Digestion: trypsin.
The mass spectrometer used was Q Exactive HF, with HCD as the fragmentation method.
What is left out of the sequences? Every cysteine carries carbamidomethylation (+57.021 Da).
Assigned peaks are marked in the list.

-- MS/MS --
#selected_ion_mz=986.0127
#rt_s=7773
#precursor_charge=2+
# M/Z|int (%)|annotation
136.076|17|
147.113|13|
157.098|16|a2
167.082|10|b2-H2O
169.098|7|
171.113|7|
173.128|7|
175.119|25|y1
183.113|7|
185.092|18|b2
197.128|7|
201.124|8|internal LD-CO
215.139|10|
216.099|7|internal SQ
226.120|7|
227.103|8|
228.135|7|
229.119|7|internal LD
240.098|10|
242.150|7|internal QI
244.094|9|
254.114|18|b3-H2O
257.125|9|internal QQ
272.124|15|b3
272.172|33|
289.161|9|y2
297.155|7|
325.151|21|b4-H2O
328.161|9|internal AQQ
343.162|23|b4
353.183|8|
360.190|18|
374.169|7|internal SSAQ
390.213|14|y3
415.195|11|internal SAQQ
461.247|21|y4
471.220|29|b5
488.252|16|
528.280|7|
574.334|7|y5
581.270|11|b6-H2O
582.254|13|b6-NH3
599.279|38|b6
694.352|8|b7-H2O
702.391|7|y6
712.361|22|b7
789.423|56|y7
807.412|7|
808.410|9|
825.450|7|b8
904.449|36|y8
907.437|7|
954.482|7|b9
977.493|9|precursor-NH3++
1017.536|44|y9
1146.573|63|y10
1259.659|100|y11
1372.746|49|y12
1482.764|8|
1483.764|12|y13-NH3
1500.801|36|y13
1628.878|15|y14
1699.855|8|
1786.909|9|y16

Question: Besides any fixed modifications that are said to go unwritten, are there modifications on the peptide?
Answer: No modification to report.

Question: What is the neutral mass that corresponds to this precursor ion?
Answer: 1970.011 Da, found by subtracting 1.00728 from the m/z and multiplying the difference by 2.

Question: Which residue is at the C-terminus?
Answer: Arginine, R.

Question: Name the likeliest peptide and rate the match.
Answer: PSSAQQILELDSQLATNR
Confidence: 0.99

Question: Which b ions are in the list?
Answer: b2, b3, b4, b5, b6, b7, b8 and b9.